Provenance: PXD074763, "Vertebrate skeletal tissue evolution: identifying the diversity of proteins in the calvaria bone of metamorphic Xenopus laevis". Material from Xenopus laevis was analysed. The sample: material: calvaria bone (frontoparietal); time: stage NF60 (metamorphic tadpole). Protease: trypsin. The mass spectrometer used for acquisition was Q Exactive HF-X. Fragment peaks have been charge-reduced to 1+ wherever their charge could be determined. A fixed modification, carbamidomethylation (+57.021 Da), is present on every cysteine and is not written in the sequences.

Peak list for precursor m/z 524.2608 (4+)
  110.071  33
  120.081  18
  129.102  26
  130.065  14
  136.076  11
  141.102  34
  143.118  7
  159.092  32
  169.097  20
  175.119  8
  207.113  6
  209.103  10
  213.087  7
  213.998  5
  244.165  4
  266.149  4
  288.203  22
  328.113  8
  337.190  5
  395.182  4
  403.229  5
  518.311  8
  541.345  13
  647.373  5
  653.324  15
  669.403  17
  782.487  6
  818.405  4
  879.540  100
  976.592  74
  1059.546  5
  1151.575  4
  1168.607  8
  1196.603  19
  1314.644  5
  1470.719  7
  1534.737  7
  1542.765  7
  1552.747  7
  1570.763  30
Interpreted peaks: 175.119 = y1, 288.203 = y2, 403.229 = y3, 653.324 = y5, 110.071 = H immonium, 120.081 = F immonium, 136.076 = Y immonium
ID: IKTDNSDGIHNFVSYDIR
Estimated confidence: weak, 60%
Precursor neutral mass: 2093.014 Da